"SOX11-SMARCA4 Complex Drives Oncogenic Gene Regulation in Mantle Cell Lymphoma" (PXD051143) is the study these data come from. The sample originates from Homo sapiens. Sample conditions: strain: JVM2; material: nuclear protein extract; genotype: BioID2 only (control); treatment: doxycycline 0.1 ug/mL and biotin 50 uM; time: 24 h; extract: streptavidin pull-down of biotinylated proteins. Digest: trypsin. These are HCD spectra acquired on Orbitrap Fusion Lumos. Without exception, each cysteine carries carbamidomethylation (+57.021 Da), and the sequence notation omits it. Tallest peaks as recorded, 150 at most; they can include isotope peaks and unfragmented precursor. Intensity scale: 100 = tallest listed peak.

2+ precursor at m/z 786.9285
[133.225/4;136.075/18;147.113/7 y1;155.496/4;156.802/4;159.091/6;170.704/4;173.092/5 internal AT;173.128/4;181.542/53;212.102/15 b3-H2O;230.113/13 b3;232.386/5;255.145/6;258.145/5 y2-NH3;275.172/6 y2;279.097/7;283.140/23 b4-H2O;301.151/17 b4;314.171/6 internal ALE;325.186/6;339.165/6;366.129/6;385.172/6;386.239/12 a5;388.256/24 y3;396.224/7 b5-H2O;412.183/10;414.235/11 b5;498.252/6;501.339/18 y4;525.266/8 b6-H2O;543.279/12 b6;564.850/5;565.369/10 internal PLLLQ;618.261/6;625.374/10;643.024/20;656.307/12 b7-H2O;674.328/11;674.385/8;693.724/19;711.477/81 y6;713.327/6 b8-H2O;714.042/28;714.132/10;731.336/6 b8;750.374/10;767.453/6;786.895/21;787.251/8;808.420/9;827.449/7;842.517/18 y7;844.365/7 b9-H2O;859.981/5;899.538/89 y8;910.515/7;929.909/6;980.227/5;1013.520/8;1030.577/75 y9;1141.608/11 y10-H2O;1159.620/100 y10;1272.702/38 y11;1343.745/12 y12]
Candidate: GATALEMGMPLLLQK 99%
Modified residues: none; Chemical formula: C69H121N17O20S2; Calculated monoisotopic mass: 1571.8415 Da; Share of listed intensity explained: 64%; Bond coverage: 11 of 14; Source protein: Telomere-associated protein RIF1 (RIF1, Q5UIP0); Position in protein: 203-217; Organism: Homo sapiens; Observed mass: 1571.842 Da